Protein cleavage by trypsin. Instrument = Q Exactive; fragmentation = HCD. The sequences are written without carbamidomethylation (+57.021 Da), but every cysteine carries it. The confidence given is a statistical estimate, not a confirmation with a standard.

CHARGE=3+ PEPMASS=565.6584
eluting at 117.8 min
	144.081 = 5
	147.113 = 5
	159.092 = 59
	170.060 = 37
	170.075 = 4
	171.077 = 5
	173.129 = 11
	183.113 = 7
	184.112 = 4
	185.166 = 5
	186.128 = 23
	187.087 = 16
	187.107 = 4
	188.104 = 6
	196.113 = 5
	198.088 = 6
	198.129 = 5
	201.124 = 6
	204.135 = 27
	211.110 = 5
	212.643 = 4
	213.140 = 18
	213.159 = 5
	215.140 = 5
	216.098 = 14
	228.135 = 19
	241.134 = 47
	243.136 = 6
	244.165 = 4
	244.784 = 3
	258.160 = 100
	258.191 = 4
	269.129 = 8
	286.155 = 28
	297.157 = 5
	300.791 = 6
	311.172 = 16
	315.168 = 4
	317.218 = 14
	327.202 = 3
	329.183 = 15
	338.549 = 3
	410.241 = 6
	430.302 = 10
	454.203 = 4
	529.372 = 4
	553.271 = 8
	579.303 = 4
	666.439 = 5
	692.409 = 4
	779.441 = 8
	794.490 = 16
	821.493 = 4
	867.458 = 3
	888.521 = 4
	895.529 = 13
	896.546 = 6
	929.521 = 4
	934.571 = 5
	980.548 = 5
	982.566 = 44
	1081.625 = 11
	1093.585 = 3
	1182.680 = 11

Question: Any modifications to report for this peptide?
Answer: The answer is no.

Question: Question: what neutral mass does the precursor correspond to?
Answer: By the relation M = (m/z − 1.00728) × 3, M is 1693.953 Da.

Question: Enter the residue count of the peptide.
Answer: Length: 16 residues.

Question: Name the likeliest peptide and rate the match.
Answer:
* WVLNTVSTGAHVLLGK, secure, 99%

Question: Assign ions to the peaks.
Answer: y1 at 147.113 | imm W at 159.092 | int(TV-CO) at 173.129 | int(TV-H2O) at 183.113 | int(VL-CO) at 185.166 | y2-NH3 at 187.107 | int(NT-CO) at 188.104 | int(NT-H2O) at 198.088 | int(TV) at 201.124 | y2 at 204.135 | int(VL) at 213.159 | int(NT) at 216.098 | int(LN) at 228.135 | a2 at 258.160 | b2 at 286.155 | int(NTV-H2O) at 297.157 | int(LNT-H2O) at 311.172 | int(NTV) at 315.168 | y3 at 317.218 | int(VLN) at 327.202 | int(LNT) at 329.183 | y4 at 430.302 | y5 at 529.372 | y6 at 666.439 | y8 at 794.490 | y9 at 895.529 | y10 at 982.566 | y11 at 1081.625 | y12 at 1182.680

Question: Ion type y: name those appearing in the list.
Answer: y1, y2, y3, y4, y5, y6, y8, y9, y10, y11 and y12.

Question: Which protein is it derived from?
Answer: Glucokinase regulatory protein (Gckr, Q07071), residues 484 to 499.

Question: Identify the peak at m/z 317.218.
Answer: The identity of the m/z 317.218 peak is y3: the last 3 residues (LGK), charge 1+.